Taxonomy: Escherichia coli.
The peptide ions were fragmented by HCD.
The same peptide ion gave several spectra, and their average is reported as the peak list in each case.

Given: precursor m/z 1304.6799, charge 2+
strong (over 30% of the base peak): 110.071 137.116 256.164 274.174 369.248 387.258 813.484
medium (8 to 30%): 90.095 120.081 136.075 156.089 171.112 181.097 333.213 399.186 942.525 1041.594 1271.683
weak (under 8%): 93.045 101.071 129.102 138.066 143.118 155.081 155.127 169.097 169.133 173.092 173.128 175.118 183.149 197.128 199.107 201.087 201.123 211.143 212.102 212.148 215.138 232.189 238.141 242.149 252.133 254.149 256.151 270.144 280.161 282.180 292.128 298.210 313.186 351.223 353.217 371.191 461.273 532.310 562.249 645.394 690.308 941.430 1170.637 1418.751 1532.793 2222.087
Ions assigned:
| m/z | ion |
|---|---|
| 110.071 | imm(H) |
| 369.248 | b3-H2O |
| 274.174 | b2 |
| 813.484 | y7 |
| 256.164 | b2-H2O |
| 387.258 | b3 |
| 136.075 | imm(Y) |
| 399.186 | internal-PTAE |
| 171.112 | internal-PT-CO |
| 120.081 | imm(F) |
| 942.525 | y8 |
| 1041.594 | y9 |
| 181.097 | internal-PT-H2O |
| 1271.683 | y11 |
| 252.133 | internal-PTA-H2O |
| 199.107 | internal-PT |
| 169.097 | internal-PA |
| 532.310 | y4 |
| 282.180 | internal-PAL |
| 298.210 | y2 |
| 270.144 | internal-PTA |
| 1532.793 | y13 |
| 2222.087 | y19 |
| 1418.751 | y12 |
| 1170.637 | y10 |
| 101.071 | imm(Q) |
| 461.273 | y3 |
| 183.149 | internal-IP-CO |
| 353.217 | internal-PALA |
| 562.249 | internal-PTAEY |
| 292.128 | internal-YQ |
| 201.087 | internal-AE |
| 155.081 | internal-TA-H2O |
| 173.092 | internal-TA |
| 211.143 | internal-IP |
| 645.394 | y5 |
| 690.308 | internal-PTAEYQ |
Proposed sequence: HK[Label:13C(6)15N(2)]IPTAEYQNFTEVEPALAYLR[Label:13C(6)15N(4)] (very high, 99%)
Modified residues: a heavy SILAC label on K2 and a heavy SILAC label on R22
Chemical formula: C107[13C]12H180N24[15N]6O35
Calculated mass: 2607.3452 Da
Matched intensity: 72%
Backbone bonds with an ion: 13 of 21
Protein: Phosphoribosylamine--glycine ligase (purD, P15640)
Location: 115-136
Protein's organism: Escherichia coli
Residues the ladder does not order: H1-K2, P4-Q9, P16-A17, L21-R22